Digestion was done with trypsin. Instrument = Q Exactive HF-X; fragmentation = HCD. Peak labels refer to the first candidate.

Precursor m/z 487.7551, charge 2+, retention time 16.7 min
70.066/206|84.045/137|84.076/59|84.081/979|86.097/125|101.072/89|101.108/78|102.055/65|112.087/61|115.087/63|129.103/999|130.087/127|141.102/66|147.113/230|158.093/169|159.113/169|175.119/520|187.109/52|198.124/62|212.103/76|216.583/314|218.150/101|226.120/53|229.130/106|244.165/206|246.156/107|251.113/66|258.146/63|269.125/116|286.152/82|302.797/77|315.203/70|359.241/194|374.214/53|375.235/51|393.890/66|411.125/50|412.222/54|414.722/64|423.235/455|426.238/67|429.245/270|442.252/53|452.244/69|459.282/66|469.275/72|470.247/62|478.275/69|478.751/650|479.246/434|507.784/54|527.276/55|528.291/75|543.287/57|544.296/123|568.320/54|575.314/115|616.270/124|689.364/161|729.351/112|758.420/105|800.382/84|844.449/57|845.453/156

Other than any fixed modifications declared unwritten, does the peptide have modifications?
No modification to report.

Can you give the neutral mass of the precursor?
First m/z − 1.00728, then × 2: 973.496 Da.

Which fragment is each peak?
y1 +R (175.12); y2 +A (246.16); y3 +L (359.24); y5 +SE (575.31); y6 +N (689.36); y7 +R (845.45); y7 2+ (423.24); b2 +ER (286.15); b5 +NSE (616.27); b6 +L (729.35); b7 +A (800.38); y1-NH3 (158.09); y2-NH3 (229.13); y7-NH3 2+ (414.72); b2-NH3 (269.13); a1 (102.06); precursor-H2O 2+ (478.75); precursor-NH3 2+ (479.25); immonium E-H2O (84.05); immonium L/I (86.10); immonium R-NH3 (112.09)

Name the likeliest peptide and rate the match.
ERNSELAR [0.99]

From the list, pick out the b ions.
b2, b5, b6 and b7.